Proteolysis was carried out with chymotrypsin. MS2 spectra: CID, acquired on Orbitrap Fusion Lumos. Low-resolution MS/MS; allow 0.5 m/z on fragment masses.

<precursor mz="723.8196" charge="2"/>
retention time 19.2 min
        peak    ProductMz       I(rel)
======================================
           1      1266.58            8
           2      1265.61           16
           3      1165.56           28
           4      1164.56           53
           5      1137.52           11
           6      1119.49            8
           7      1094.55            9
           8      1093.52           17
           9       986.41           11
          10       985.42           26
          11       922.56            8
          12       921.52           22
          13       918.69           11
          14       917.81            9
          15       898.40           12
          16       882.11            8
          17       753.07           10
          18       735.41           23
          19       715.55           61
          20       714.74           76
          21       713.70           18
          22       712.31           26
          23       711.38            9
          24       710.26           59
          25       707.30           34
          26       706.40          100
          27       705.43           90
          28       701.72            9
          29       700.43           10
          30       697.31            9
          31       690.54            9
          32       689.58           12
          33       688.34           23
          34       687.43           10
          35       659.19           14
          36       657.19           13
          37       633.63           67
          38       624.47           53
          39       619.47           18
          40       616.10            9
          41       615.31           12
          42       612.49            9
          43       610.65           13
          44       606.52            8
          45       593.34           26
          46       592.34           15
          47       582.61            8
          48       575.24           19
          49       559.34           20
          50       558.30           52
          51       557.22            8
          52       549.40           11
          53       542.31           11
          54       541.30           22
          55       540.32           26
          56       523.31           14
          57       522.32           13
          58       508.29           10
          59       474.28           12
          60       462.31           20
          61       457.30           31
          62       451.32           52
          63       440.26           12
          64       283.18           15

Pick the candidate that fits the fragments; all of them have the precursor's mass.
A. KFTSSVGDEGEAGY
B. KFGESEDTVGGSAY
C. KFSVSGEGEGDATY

C
How many b and y ions match? 4 for A, 6 for B and 14 for C.

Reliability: 99%
Annotated peaks:
283.18 y_2
462.31 b_4
549.40 b_5
582.61 b_12^2
606.52 b_6
712.31 y_7
714.74 precursor-H2O^2
735.41 b_7
898.40 y_9
921.52 b_9
922.56 b_9 iso1
985.42 y_10
986.41 y_10 iso1
1093.52 b_11
1094.55 b_11 iso1
1164.56 b_12
1165.56 b_12 iso1
1265.61 b_13
1266.58 b_13 iso1